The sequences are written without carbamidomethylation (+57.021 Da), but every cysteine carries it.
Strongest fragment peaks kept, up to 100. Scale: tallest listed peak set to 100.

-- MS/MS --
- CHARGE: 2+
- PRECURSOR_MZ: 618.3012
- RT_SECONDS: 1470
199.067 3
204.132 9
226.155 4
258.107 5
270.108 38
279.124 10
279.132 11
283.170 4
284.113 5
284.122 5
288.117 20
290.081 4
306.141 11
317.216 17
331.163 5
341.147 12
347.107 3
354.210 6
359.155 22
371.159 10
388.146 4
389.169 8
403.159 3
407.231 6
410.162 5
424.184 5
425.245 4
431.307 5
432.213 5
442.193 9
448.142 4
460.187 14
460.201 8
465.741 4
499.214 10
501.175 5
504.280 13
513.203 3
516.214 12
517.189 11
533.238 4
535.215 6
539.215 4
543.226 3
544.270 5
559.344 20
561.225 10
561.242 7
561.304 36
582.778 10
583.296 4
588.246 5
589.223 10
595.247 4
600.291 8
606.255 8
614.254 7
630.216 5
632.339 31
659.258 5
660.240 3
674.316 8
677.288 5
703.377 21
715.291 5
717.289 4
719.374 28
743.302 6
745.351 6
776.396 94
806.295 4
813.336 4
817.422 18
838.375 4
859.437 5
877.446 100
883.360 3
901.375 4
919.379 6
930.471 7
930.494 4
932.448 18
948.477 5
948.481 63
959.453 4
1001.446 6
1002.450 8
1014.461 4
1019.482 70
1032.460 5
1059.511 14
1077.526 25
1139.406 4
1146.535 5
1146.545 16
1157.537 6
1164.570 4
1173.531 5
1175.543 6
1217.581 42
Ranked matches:
#1 ASEATGCEILGK: 99%
Elemental formula: C50H86N14O20S
Calculated monoisotopic mass: 1234.5864 Da
Precursor error: +1.2 ppm
Bond coverage: 10 of 11
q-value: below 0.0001
Protein's organism: Caulobacter vibrioides
Measured neutral mass: 1234.588 Da
Order not fixed by the main ion series: G11-K12
Matched peaks: 877.446 is y8+ | 776.396 is y7+ | 948.481 is y9+ | 270.108 is b3-H2O+ | 719.374 is y6+ | 1077.526 is y10+ | 359.155 is b4+ | 288.117 is b3+ | 559.344 is y5+ | 317.216 is y3+ | 1146.545 is y11-H2O+ | 460.187 is int(GCEI) | 1059.511 is y10-H2O+ | 341.147 is b4-H2O+ | 582.778 is y11++ | 499.214 is b6-H2O+ | 442.193 is b5-H2O+ | 204.132 is y2+ | 460.201 is b5+ | 930.471 is y9-H2O+ | 919.379 is b9+ | 331.163 is a4+ | 859.437 is y8-H2O+ | 1032.460 is b10+ | 1164.570 is y11+ | 465.741 is y9-H2O++ | 1014.461 is b10-H2O+ | 901.375 is b9-H2O+ | 290.081 is int(CE) | 806.295 is b8+

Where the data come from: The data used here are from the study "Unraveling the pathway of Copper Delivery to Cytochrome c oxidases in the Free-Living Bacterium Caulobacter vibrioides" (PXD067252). Sampled organism(s): Caulobacter vibrioides NA1000. Recorded for this sample: strain: NA1000; material: whole cells. enzyme=trypsin. For these measurements the instrument was timsTOF Pro.